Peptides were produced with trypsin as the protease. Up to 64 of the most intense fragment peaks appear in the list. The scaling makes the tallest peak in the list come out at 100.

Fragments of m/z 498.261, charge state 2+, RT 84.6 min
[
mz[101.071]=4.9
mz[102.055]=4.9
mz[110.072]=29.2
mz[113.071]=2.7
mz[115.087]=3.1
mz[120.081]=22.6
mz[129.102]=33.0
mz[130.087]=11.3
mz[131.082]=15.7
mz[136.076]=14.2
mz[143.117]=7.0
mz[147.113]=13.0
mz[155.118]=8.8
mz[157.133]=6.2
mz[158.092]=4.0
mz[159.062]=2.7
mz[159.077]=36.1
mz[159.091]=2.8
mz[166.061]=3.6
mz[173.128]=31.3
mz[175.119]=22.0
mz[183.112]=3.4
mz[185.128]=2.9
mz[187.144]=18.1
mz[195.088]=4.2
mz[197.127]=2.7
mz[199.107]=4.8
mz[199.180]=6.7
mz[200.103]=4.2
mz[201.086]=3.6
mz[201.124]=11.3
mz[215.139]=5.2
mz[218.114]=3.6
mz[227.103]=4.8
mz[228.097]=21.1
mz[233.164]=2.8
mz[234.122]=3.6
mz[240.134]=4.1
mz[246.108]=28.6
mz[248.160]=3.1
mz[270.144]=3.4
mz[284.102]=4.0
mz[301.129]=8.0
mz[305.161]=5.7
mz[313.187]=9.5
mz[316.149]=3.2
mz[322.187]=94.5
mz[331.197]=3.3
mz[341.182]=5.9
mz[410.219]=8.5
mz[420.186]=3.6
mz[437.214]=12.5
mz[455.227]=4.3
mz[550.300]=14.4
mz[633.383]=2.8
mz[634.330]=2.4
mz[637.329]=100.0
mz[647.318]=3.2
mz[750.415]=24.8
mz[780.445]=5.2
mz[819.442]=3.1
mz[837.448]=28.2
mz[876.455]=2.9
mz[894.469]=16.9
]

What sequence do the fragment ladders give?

Neutral precursor mass: 994.507 Da, from m/z 498.261 at charge 2+.

y series | from C-terminus | start H2O + H+ (19.018):
y1 175.119: +156.101 = R
y2 322.187: +147.068 = F
y3 437.214: +115.027 = D
y4 550.300: +113.086 = L/I
y5 637.329: +87.029 = S
y6 750.415: +113.086 = L/I
y7 837.448: +87.033 = S
y8 894.469: +57.021 = G
From the last y ion up to MH+: 101.05 = T

b series (read from the N-terminus; start 1.007, a proton):
b2 159.077: +158.070 = a gap consistent with A + S, or G + T
b3 246.108: +87.031 = S

Matched peptide: TGSISLDFR. Calculated mass: 994.508 Da. The ladders do not distinguish L from I.

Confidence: confident
Explained peaks: immonium F = 120.081, a2 = 131.082, y1-NH3 = 158.092, b2 = 159.077, internal-SI-CO = 173.128, y1 = 175.119, internal-SI-H2O = 183.112, internal-SI = 201.124, a3 = 218.114, b3-H2O = 228.097, b3 = 246.108, y2-NH3 = 305.161, internal-SLD = 316.149, y2 = 322.187, b4-H2O = 341.182, y7-H2O(2+) = 410.219, y3-NH3 = 420.186, y3 = 437.214, y4 = 550.300, y5 = 637.329, y6 = 750.415, y7-H2O = 819.442, y7 = 837.448, y8-H2O = 876.455, y8 = 894.469